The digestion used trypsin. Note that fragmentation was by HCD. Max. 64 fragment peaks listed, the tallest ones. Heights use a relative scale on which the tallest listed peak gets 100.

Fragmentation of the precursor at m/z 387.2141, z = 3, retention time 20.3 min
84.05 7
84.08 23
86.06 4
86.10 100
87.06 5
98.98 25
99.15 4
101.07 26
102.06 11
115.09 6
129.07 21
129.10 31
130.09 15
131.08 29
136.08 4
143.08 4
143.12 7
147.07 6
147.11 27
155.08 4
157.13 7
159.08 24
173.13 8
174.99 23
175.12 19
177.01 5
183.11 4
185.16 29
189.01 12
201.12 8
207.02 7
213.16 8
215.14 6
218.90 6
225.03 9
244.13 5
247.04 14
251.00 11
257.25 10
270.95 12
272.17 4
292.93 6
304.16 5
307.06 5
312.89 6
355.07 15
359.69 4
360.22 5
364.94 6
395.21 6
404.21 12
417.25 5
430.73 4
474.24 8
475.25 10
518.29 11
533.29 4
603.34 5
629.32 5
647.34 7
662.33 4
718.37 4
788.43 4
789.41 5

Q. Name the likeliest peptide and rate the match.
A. {"VLSAADKN[Deamidated]NVK": "95%", "VLSAADKNN[Deamidated]VK": "5%"}
These differ only in where the modification sits.

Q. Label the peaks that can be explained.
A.
imm(K-NH3): 84.08
imm(L/I): 86.10
imm(N): 87.06
y1-H2O: 129.10
y1-NH3: 130.09
y1: 147.11
a2: 185.16
b2: 213.16
y6++: 359.69
y3: 360.22
y7++: 395.21
y8++: 430.73
y9++: 474.24
y4: 475.25
y5: 603.34
y6: 718.37
y7: 789.41

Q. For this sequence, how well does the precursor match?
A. We calculate m/z 387.2154, so the error is -3.4 ppm.

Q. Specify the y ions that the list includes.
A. y1, y3, y4, y5, y6, y7, y8 and y9.

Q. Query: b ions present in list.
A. b2.